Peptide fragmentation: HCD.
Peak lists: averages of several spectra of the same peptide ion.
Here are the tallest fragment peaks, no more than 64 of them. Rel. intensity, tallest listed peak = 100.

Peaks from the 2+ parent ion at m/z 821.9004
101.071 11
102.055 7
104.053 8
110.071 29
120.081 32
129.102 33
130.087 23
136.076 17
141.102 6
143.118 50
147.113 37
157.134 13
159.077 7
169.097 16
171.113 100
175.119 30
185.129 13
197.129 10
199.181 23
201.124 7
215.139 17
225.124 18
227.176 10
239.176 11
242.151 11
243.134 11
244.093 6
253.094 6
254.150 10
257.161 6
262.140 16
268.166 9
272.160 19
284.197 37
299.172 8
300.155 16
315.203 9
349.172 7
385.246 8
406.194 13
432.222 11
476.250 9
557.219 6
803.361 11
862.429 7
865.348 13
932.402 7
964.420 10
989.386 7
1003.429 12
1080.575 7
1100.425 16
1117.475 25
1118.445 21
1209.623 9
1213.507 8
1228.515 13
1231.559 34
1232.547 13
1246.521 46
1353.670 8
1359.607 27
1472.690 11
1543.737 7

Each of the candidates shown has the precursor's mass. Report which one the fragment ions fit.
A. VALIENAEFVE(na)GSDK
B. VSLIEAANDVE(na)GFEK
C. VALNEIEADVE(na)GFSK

Option A: VALIENAEFVE(na)GSDK.

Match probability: 0.99
Annotation: 102.06 (immonium E) | 120.08 (immonium F) | 129.10 (y1-18) | 130.09 (y1-17) | 143.12 (a2) | 147.11 (y1) | 157.13 (internal AL-28) | 171.11 (b2) | 185.13 (internal AL) | 199.18 (internal LI-28) | 215.14 (internal IE-28) | 225.12 (internal IE-18) | 227.18 (internal LI) | 243.13 (internal IE) | 244.09 (internal EN) | 262.14 (y2) | 284.20 (b3) | 349.17 (y3) | 406.19 (y4) | 557.22 (y5) | 803.36 (y7) | 932.40 (y8) | 1003.43 (y9) | 1117.48 (y10) | 1228.52 (y11-18) | 1246.52 (y11) | 1359.61 (y12) | 1472.69 (y13) | 1543.74 (y14)